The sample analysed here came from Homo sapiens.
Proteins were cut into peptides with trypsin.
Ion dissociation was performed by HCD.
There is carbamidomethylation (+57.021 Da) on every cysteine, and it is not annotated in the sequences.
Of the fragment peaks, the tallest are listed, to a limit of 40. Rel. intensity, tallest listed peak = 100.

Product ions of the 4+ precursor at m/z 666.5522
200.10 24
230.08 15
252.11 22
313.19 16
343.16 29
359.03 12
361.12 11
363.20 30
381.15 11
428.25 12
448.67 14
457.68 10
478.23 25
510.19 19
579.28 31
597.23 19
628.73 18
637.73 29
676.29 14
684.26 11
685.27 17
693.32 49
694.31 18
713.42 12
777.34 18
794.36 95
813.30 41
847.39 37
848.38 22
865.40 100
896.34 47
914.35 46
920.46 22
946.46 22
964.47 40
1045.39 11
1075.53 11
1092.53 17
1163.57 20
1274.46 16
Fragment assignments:
363.20  y3
478.23  y4
579.28  y5
693.32  y6
794.36  y7
865.40  y8
964.47  y9
1092.53  y10
1163.57  y11
252.11  b2
381.15  b3
510.19  b4
597.23  b5
684.26  b6
813.30  b7
914.35  b8
457.68  b8^2+
1045.39  b9
1274.46  b11
637.73  b11^2+
676.29  y6-NH3
777.34  y7-NH3
847.39  y8-H2O
848.38  y8-NH3
946.46  y9-H2O
896.34  b8-H2O
448.67  b8-H2O^2+
628.73  b11-H2O^2+
685.27  b12-H2O^2+
200.10  int(AQ)
230.08  int(ND)
313.19  int(LAQ)
343.16  int(NDL)
361.12  int(MND)
Matches: {"NHEESSETMNDLLAQVATNTDTSR": "secure, 99%"}
Modified residues: none | Chemical formula: C105H171N33O46S | Theoretical neutral mass: 2662.1777 Da | Precursor error: +0.8 ppm | Explained intensity: 92% | Cleavages seen: 18 of 23 | From protein: AP-1 complex subunit gamma-like 2 (AP1G2, O75843) | Residues: 260-283 | Protein's organism: Homo sapiens | Neutral mass: 2662.180 Da | Residues whose order the peaks leave open: N1-H2, N10-D11, T22-R24